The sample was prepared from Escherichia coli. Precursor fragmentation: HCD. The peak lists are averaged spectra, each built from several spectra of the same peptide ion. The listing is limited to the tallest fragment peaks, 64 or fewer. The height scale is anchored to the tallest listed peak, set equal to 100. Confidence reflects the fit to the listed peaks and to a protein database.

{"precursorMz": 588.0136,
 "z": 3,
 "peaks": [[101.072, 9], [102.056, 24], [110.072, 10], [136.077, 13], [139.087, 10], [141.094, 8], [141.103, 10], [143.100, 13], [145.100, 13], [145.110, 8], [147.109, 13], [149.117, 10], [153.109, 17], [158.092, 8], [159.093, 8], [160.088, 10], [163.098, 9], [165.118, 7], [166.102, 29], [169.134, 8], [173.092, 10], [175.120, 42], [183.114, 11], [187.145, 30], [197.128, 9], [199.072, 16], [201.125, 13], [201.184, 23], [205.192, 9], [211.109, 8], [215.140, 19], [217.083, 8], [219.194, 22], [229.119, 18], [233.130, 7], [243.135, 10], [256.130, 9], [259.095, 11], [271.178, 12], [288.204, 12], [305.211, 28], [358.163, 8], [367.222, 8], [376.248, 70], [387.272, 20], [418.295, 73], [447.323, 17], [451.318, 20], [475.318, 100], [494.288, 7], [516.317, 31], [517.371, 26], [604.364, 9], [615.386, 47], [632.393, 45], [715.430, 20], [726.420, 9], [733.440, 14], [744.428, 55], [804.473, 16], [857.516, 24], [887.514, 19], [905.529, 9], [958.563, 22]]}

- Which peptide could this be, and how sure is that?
  (+304.21)-LVDTATLEVEVLR
Probability correct: 99%

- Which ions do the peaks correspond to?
  175.120 → y1
288.204 → y2
387.272 → y3
516.317 → y4
615.386 → y5
744.428 → y6
857.516 → y7
958.563 → y8
418.295 → b1
517.371 → b2
632.393 → b3
733.440 → b4
804.473 → b5
905.529 → b6
158.092 → y1-NH3
271.178 → y2-NH3
726.420 → y6-H2O
715.430 → b4-H2O
887.514 → b6-H2O
145.100 → internal TA-CO
173.092 → internal TA
187.145 → internal TL-CO
197.128 → internal TL-H2O
199.072 → internal DT-H2O
201.125 → internal EV-CO
211.109 → internal EV-H2O
215.140 → internal TL
217.083 → internal DT
229.119 → internal EV
243.135 → internal LE
358.163 → internal EVE
102.056 → imm E
305.211 → cleaved tag